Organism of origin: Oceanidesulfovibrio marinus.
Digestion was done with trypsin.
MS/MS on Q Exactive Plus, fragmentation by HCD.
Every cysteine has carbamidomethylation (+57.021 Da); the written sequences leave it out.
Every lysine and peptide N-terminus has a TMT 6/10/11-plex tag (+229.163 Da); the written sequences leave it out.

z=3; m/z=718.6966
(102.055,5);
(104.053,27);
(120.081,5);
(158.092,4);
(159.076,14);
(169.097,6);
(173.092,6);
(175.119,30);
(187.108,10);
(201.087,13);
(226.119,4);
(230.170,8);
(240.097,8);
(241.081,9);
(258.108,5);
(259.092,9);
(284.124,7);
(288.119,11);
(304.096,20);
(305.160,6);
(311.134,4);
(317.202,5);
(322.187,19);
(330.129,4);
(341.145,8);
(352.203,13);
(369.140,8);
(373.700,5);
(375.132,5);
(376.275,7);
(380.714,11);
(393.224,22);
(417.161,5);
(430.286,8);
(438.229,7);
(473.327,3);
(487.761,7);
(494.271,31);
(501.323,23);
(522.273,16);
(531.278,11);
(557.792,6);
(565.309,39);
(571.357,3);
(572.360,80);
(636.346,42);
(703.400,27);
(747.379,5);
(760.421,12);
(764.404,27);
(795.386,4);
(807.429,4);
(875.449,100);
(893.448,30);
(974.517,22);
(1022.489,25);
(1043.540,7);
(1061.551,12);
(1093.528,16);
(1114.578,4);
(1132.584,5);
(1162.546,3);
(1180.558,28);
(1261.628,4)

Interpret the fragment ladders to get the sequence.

The uncharged mass of the precursor at m/z 718.6966 (3+) is 2153.068 Da.

y series from the C-terminal end, starting value H2O + H+ (19.018):
y1 175.119: +156.101 = R
y2 322.187: +147.068 = F
y3 393.224: +71.037 = A
y4 494.271: +101.047 = T
y5 565.309: +71.038 = A
y6 636.346: +71.037 = A
y7 764.404: +128.058 = Q
y8 893.448: +129.044 = E
y9 1022.489: +129.041 = E
y10 1093.528: +71.039 = A
y11 1180.558: +87.030 = S
Interval from the last y ion to the full peptide (MH+): 973.52 = a gap that this step does not resolve

Start at 1.007 (a proton) and follow the b series from the N-terminus:
b1 317.202: +316.195 = S with the terminal +229.16
b2 430.286: +113.084 = L/I
b3 501.323: +71.037 = A
b4 572.360: +71.037 = A
b5 703.400: +131.040 = M
b6 760.421: +57.021 = G
b7 875.449: +115.028 = D
b8 974.517: +99.068 = V
b9 1061.551: +87.034 = S
b10 1132.584: +71.033 = A
b11 1261.628: +129.044 = E

The peptide that matches is SLAAMGDVSAEEQAATAFR, with a calculated mass of 2153.063 Da. The ladders do not distinguish L from I.

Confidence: very high
Identified fragments: 102.055 [imm(E)], 104.053 [imm(M)], 120.081 [imm(F)], 158.092 [y1-NH3], 159.076 [internal SA], 169.097 [internal VS-H2O], 173.092 [internal AT], 175.119 [y1], 187.108 [internal VS], 201.087 [internal AE], 230.170 [whole tag], 240.097 [internal EQ-H2O], 241.081 [internal EE-H2O], 258.108 [internal EQ], 259.092 [internal EE], 288.119 [internal SAE], 304.096 [internal MGD], 305.160 [y2-NH3], 317.202 [b1], 322.187 [y2], 330.129 [internal AEE], 373.700 [y7-H2O++], 375.132 [internal AMGD], 393.224 [y3], 417.161 [internal SAEE], 430.286 [b2], 473.327 [a3], 494.271 [y4], 501.323 [b3], 565.309 [y5], 572.360 [b4], 636.346 [y6], 703.400 [b5], 747.379 [y7-NH3], 760.421 [b6], 764.404 [y7], 875.449 [b7], 893.448 [y8], 974.517 [b8], 1022.489 [y9], 1043.540 [b9-H2O], 1061.551 [b9], 1093.528 [y10], 1114.578 [b10-H2O], 1132.584 [b10], 1162.546 [y11-H2O], 1180.558 [y11], 1261.628 [b11]